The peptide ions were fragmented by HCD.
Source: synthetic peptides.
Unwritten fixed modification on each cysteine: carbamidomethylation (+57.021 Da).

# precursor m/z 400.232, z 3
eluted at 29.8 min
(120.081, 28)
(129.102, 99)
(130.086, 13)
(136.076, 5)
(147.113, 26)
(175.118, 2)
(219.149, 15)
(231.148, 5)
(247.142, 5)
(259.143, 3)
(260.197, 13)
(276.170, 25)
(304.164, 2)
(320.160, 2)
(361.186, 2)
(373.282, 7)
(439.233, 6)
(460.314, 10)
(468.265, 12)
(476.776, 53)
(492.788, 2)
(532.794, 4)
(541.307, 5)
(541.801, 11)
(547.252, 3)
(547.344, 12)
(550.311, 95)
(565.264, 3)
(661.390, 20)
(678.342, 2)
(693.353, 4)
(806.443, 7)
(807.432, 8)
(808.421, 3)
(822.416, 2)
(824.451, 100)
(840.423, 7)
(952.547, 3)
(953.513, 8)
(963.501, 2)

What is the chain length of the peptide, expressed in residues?
Residue count: 10.

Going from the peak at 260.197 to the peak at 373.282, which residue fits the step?
The gap is 113.085, which matches leucine or isoleucine (L/I), residue mass 113.084.

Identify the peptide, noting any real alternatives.
VFKYNSSLIK - 0.99

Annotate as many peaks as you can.
120.081 (immonium F), 129.102 (y1-H2O), 130.086 (y1-NH3), 136.076 (immonium Y), 147.113 (y1), 219.149 (a2), 247.142 (b2), 260.197 (y2), 276.170 (FK internal), 361.186 (b6-H2O++), 373.282 (y3), 439.233 (FKY internal), 460.314 (y4), 468.265 (y8-NH3++), 476.776 (y8++), 541.307 (y9-H2O++), 541.801 (y9-NH3++), 547.344 (y5), 550.311 (y9++), 661.390 (y6), 806.443 (y7-H2O), 807.432 (y7-NH3), 824.451 (y7), 952.547 (y8)